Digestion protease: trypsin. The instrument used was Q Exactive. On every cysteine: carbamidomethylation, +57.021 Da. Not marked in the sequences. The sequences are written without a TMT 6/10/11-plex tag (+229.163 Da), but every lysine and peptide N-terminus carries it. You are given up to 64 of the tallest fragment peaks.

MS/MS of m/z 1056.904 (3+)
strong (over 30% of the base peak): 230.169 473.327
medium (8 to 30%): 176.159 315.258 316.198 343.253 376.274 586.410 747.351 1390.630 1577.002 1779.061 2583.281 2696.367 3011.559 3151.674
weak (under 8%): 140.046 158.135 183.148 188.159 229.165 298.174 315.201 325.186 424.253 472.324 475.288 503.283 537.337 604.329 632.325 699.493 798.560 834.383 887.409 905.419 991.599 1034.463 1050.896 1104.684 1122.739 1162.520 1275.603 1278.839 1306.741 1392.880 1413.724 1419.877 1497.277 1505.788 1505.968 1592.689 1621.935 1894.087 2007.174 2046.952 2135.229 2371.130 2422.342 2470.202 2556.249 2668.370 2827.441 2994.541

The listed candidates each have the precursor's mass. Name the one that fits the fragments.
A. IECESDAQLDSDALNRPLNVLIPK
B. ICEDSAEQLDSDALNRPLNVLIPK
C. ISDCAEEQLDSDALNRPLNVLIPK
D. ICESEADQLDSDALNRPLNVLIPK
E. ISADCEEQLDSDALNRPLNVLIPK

B
Ion types: b and y; matched: 27 for A, 32 for B, 27 for C, 28 for D and 28 for E.

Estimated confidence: very high, 99%
Marked peaks: 376.274 (y1), 473.327 (y2), 586.410 (y3), 699.493 (y4), 798.560 (y5), 1122.739 (y8), 1278.839 (y9), 1392.880 (y10), 1505.968 (y11), 1577.002 (y12), 1779.061 (y14), 1894.087 (y15), 2007.174 (y16), 2135.229 (y17), 2422.342 (y20), 1413.724 (y23++), 343.253 (b1), 503.283 (b2), 632.325 (b3), 747.351 (b4), 834.383 (b5), 905.419 (b6), 1034.463 (b7), 1162.520 (b8), 1275.603 (b9), 1390.630 (b10), 1592.689 (b12), 2046.952 (b16), 2371.130 (b19), 2470.202 (b20), 2583.281 (b21), 2696.367 (b22), 887.409 (b6-H2O), 315.258 (a1), 475.288 (a2), 604.329 (a3), 2668.370 (a22), 1050.896 (prec-H2O+++), 325.186 (int PLN), 424.253 (int PLNV), 537.337 (int PLNVL), 230.169 (tag ion)